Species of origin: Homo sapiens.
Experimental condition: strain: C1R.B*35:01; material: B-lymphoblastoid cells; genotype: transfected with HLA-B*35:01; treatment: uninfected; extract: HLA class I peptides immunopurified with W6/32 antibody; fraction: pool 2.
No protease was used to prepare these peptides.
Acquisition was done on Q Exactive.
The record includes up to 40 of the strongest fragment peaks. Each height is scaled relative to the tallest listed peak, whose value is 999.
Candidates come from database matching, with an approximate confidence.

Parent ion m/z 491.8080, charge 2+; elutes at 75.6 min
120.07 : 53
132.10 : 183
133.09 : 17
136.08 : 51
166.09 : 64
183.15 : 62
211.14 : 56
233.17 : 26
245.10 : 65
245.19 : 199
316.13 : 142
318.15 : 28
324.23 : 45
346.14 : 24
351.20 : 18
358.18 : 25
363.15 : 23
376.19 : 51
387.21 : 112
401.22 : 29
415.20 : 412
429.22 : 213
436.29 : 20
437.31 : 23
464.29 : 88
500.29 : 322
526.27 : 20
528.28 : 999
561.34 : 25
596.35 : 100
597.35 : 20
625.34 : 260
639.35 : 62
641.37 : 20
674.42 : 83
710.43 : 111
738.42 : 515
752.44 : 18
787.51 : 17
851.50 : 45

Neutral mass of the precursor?
Neutral mass = 2 × (m/z − 1.00728) = 981.601 Da.

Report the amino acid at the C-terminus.
Leucine or isoleucine (L/I)

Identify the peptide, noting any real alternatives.
LPM[+15.9949]AVPILL, 98%

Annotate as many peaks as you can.
132.10 y1
245.19 y2
211.14 b2
358.18 b3
429.22 b4
528.28 b5
625.34 b6
738.42 b7
851.50 b8
437.31 y4-H2O
464.29 b5-CH4SO
561.34 b6-CH4SO
674.42 b7-CH4SO
183.15 a2
401.22 a4
500.29 a5
597.35 a6
710.43 a7
245.10 internal-PM[+15.9949]
316.13 internal-PM[+15.9949]A
318.15 internal-M[+15.9949]AV
324.23 internal-PIL
415.20 internal-PM[+15.9949]AV

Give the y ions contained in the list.
y1 and y2.

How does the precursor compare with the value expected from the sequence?
The error is +8.3 ppm, given a calculated m/z of 491.8039.